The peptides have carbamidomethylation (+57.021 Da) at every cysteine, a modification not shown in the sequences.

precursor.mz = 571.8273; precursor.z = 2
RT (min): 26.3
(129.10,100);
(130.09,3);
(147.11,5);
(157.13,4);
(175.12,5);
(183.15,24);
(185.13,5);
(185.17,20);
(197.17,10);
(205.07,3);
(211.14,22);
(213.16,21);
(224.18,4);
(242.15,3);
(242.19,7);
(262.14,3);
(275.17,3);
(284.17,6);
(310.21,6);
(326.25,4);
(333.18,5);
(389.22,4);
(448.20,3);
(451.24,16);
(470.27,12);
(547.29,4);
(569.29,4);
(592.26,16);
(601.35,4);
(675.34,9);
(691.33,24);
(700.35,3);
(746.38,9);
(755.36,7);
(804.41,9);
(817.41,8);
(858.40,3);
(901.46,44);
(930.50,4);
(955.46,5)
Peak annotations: 147.11 (y1 +K), 275.17 (y3 +AG), 389.22 (y4 +N), 547.29 (y6 +SA), 675.34 (y8 +GA), 746.38 (y9 +A), 817.41 (y10 +A), 930.50 (y11 +L), 213.16 (b2 +VL), 326.25 (b3 +L), 129.10 (y1-18), 130.09 (y1-17), 185.17 (a2)
Peptide matches:
  VLLAAGASANAGK [90%]
Modifications: none
Chemical formula: C49H87N15O16
Intensity explained: 43%
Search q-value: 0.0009
Protein match: Heterokaryon incompatibility domain-containing protein (CHLRE_05g245500v5, A0A2K3DS71)
Observed mass: 1141.640 Da
Order not fixed by the main ion series: V1-L2, G6-A7, S8-A9, A11-G12
Likely co-fragmented peptide: KIPLVGSDADK, charge 2, m/z 571.82; its peaks: 242.19 (b2), 262.14 (y2), 333.18 (y3), 448.20 (y4), 592.26 (y6), 691.33 (y7), 804.41 (y8), 901.46 (y9)

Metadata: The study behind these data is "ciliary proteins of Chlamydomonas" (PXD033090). This sample is of Chlamydomonas reinhardtii origin. Sample details: strain: 21gr (CC-1690, mt+); genotype: wild type; material: cilia. Digested with trypsin. MS/MS on Q Exactive HF, fragmentation by HCD.